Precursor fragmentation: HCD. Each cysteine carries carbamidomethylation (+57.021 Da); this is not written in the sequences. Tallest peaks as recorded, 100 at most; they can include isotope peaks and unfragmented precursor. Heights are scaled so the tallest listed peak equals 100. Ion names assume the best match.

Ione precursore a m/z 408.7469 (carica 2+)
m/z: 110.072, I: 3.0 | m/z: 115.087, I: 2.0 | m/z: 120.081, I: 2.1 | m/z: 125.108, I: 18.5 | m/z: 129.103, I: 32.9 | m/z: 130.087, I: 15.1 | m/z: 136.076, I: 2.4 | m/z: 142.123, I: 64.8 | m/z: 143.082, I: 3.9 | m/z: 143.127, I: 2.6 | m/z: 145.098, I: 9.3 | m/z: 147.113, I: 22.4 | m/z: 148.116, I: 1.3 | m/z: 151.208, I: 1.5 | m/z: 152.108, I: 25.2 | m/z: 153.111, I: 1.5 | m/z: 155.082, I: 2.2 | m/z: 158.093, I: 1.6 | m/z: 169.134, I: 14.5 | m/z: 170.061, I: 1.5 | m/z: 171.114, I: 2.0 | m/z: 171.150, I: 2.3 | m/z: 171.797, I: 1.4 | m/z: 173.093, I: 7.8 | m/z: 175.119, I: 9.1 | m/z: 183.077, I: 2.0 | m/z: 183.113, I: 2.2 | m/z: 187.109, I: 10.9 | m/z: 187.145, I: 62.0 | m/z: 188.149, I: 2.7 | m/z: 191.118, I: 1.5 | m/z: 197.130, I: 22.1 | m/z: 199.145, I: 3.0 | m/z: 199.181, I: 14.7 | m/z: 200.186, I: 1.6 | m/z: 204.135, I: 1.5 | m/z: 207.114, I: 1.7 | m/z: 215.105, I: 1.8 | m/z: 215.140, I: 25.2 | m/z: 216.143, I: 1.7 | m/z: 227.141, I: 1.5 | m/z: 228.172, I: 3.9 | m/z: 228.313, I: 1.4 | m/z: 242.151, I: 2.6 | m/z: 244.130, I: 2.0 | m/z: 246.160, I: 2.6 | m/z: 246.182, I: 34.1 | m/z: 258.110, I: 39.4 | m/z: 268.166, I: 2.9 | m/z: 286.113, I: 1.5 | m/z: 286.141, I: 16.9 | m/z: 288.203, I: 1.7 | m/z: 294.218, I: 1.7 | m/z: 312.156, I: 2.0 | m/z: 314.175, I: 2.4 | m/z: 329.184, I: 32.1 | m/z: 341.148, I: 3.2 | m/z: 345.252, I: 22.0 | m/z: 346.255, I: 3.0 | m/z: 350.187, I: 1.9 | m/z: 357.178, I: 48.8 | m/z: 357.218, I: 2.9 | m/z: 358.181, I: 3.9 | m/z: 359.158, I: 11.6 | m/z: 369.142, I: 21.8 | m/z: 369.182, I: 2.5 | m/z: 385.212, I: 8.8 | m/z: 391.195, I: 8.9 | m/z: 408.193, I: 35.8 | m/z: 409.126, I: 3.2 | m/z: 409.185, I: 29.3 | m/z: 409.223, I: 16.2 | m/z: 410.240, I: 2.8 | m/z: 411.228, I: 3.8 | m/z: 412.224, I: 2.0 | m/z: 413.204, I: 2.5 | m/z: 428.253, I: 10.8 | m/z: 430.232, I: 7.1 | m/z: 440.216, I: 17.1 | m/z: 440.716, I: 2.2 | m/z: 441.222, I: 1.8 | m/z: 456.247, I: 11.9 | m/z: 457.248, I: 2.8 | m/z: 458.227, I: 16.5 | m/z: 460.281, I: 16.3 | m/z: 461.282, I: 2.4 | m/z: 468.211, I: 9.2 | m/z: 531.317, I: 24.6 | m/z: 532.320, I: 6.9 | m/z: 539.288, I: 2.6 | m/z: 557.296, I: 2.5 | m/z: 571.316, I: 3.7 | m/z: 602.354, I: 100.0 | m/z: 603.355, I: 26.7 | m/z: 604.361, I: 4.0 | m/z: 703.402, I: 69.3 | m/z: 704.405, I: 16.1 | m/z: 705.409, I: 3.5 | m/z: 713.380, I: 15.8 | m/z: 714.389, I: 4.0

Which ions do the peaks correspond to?
602.354 y6, 703.402 y7, 187.145 a2, 357.178 int AADV, 258.110 int AAD, 246.182 y2, 129.103 y1-18, 603.355 y6 iso1, 215.140 b2, 531.317 y5, 147.113 y1, 197.130 b2-18, 345.252 y3, 286.141 int ADV, 460.281 y4, 704.405 y7 iso1, 130.087 y1-17, 359.158 int TAAD, 187.109 int DV-28, 145.098 int TA-28, 385.212 int ADVV, 173.093 int TA, 532.320 y5 iso1, 604.361 y6 iso2, 143.082 int AA, 358.181 int AADV iso1, 228.172 y2-18, 571.316 b6, 705.409 y7 iso2, 346.255 y3 iso1, 199.145 int VV, 357.218 b4, 268.166 b3-18, 188.149 a2 iso1, 461.282 y4 iso1, 314.175 int DVV, 171.150 int VV-28, 155.082 int TA-18, 115.087 int AA-28, 244.130 int TAA, 215.105 int DV, 216.143 b2 iso1, 148.116 y1 iso1

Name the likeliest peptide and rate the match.
- LTAADVVK [99%]

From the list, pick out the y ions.
y1, y2, y3, y4, y5, y6 and y7.

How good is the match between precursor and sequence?
By calculation the m/z is 408.7449, which means an error of +4.9 ppm.

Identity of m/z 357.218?
m/z: 357.218 | Ion: b4 | Description: the first 4 residues (LTAA), charge 1+

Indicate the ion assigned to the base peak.
m/z 602.354 corresponds to y6, i.e. the last 6 residues (AADVVK), charge 1+.